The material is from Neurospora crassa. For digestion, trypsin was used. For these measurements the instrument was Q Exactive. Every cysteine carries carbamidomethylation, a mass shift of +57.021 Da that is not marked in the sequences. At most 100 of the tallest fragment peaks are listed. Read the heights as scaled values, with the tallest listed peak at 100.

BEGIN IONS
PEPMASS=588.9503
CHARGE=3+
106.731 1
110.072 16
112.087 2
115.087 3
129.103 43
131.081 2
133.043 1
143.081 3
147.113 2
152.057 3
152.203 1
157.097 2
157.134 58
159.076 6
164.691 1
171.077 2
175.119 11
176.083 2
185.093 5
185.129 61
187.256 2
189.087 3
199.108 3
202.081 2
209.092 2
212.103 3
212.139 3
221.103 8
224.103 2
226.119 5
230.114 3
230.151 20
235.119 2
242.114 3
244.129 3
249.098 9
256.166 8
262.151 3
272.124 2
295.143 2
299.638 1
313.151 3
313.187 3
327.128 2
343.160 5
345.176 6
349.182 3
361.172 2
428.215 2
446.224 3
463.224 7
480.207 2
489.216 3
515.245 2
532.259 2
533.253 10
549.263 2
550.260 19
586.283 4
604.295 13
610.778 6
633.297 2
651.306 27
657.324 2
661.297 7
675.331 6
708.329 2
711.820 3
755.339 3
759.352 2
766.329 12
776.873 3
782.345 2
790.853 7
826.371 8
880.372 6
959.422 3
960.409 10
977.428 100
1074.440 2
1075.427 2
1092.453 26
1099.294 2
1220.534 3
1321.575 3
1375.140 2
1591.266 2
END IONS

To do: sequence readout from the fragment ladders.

The precursor's neutral mass is 1763.829 Da, given m/z 588.9503 and charge 3+.

Stepping through the y ions from the C-terminus, beginning from water plus a proton (19.018):
y1 175.119: +156.101 = R
y2 262.151: +87.032 = S
y3 349.182: +87.031 = S
y4 463.224: +114.042 = N
y5 550.260: +87.036 = S
y6 651.306: +101.046 = T
y7 766.329: +115.023 = D
y8 880.372: +114.043 = N
y9 977.428: +97.056 = P
y10 1092.453: +115.025 = D
y11 1220.534: +128.081 = K
y12 1321.575: +101.041 = T
The last y ion falls 443.26 short of MH+, which corresponds to a gap that this step does not resolve

Series: b; read from: N-terminus; start: a proton (1.007):
b2 185.129: +184.122 = a gap that may be A + L/I (this step gives no order)
b3 256.166: +71.037 = A

The complement of y 1321.575 lies 188.10 from b 256.166: a gap that this step does not resolve

Together the steps give <184.122>A<188.10>TKDPNDTSNSSR, with each open stretch written as its mass.

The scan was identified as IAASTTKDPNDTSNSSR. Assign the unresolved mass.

Gap 184.122 -> IA (184.121)
Gap 188.10 -> ST (188.080)
Its calculated mass is 1763.829 Da, and the precursor gives 1763.829.

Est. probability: 99%
Ion assignments: 175.119 = y(1) | 262.151 = y(2) | 349.182 = y(3) | 463.224 = y(4) | 550.260 = y(5) | 651.306 = y(6) | 766.329 = y(7) | 880.372 = y(8) | 977.428 = y(9) | 489.216 = y(9) 2+ | 1092.453 = y(10) | 1220.534 = y(11) | 610.778 = y(11) 2+ | 1321.575 = y(12) | 661.297 = y(12) 2+ | 711.820 = y(13) 2+ | 755.339 = y(14) 2+ | 790.853 = y(15) 2+ | 826.371 = y(16) 2+ | 185.129 = b(2) | 256.166 = b(3) | 633.297 = y(6)-H2O | 959.422 = y(9)-H2O | 960.409 = y(9)-NH3 | 480.207 = y(9)-H2O 2+ | 1074.440 = y(10)-H2O | 1075.427 = y(10)-NH3 | 782.345 = y(15)-NH3 2+ | 549.263 = b(11)-NH3 2+ | 157.134 = a(2) | 115.087 = int. AA-CO | 131.081 = int. AS-CO | 143.081 = int. AA | 159.076 = int. AS | 171.077 = int. ST-H2O | 189.087 = int. ST | 202.081 = int. SN | 212.103 = int. PN | 212.139 = int. TK-H2O | 230.114 = int. AAS | 230.151 = int. TK | 244.129 = int. KD | 327.128 = int. DPN | 345.176 = int. TKD | 361.172 = int. ASTT | 446.224 = int. TTKD | 112.087 = imm(R-NH3)